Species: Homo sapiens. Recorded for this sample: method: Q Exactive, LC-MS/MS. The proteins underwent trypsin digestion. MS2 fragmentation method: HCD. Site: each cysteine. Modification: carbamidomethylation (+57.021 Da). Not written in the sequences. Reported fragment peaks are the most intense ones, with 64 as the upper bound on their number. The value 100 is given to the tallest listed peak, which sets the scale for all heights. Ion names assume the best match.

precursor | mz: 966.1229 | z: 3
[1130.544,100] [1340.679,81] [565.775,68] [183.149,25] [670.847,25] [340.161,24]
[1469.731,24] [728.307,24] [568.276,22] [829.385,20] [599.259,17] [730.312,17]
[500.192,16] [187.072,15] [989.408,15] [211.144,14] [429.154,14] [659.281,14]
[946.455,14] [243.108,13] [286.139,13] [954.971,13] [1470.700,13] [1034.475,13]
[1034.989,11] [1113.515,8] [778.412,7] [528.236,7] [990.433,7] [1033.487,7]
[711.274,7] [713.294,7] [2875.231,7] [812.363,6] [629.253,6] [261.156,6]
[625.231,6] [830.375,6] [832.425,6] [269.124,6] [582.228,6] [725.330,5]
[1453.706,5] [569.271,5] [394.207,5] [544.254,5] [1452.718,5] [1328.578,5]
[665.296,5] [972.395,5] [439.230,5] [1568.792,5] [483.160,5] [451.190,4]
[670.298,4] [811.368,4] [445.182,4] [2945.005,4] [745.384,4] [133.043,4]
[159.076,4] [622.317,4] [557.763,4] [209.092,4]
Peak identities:
261.156	y2
745.384	y6
832.425	y7
946.455	y8
1033.487	y9
1130.544	y10
565.775	y10^2
622.317	y11^2
1340.679	y12
670.847	y12^2
1469.731	y13
1568.792	y14
1034.475	y19^2
187.072	b2
286.139	b3
528.236	b5
659.281	b6
730.312	b7
829.385	b8
989.408	b9
1328.578	b13
1113.515	y10-17
1452.718	y13-17
713.294	b7-17
811.368	b8-18
812.363	b8-17
972.395	b9-17
159.076	a2
183.149	PL-28 internal
211.144	PL internal
243.108	NQ internal
269.124	PGN internal
340.161	PGNA internal
429.154	CPGN internal
439.230	PGNAV internal
568.276	PGNAVE internal
629.253	PSNSEN internal
133.043	immonium C(cam)
Top candidate: DAVNQMAVCPGNAVEPLPSNSENLQNK
Probability: 99%
Mods: only the fixed ones; Elemental formula: C119H194N36O44S2; Calculated mass: 2895.3491 Da; Error: -0.8 ppm; Cleavages seen: 17 of 26; Species: Homo sapiens; Measured neutral mass: 2895.347 Da